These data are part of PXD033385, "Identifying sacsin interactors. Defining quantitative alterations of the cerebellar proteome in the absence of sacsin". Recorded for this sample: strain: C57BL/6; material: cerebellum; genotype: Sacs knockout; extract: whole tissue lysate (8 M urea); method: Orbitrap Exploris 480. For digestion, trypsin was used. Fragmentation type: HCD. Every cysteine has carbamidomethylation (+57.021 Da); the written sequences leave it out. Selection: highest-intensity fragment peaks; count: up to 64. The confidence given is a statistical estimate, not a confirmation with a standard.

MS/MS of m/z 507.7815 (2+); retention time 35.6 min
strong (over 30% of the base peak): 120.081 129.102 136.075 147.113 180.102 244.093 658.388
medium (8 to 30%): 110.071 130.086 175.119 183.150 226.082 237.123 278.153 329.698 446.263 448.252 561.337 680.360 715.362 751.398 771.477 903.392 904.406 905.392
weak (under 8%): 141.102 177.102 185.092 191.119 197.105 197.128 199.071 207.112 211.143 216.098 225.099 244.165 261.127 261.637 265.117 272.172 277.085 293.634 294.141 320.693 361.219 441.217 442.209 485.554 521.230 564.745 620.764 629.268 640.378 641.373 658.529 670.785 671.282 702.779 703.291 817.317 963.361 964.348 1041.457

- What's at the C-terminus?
  Arginine, written R.

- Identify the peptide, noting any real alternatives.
  ENLPLSVSR
Match confidence: confident, 99%
Other contenders: none

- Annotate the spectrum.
  658.388 = y6; 244.093 = b2; 329.698 = y6(2+); 226.082 = b2-H2O; 448.252 = y4; 561.337 = y5; 771.477 = y7; 175.119 = y1; 216.098 = a2; 320.693 = y6-H2O(2+); 640.378 = y6-H2O; 361.219 = y3